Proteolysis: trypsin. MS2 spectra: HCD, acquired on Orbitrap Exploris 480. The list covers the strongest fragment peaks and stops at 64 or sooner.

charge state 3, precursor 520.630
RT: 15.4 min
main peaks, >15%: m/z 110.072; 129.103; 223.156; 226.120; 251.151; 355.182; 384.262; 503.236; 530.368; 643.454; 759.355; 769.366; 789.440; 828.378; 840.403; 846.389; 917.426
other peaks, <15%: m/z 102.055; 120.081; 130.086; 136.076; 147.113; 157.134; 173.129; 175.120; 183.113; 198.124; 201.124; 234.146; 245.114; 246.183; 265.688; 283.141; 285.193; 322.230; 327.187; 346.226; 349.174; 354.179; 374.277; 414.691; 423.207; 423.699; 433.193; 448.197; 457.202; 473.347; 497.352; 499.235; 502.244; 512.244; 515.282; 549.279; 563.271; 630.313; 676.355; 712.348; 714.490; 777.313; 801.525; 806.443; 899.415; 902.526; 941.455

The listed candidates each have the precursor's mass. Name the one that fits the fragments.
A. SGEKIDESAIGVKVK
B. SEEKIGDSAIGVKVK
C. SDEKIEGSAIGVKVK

Choice A (SGEKIDESAIGVKVK). Matched b and y ions by option: 16 for A, 14 for B and 14 for C.

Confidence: confident, 99%
Identified fragments:
147.11: y1
246.18: y2
374.28: y3
473.35: y4
530.37: y5
265.69: y5 2+
643.45: y6
322.23: y6 2+
714.49: y7
801.53: y8
515.28: b5
630.31: b6
759.36: b7
846.39: b8
423.70: b8 2+
917.43: b9
129.10: y1-H2O
130.09: y1-NH3
828.38: b8-H2O
414.69: b8-H2O 2+
899.42: b9-H2O
285.19: int(GVK)
384.26: int(GVKV)
102.06: imm(E)
Probably mixed in: HILIVDDSK, 2+, precursor 520.30. Ions: y2 234.15, b2 251.15, y3 349.17, y5 563.27, y6 676.36, y7 789.44, b7 806.44, y8 902.53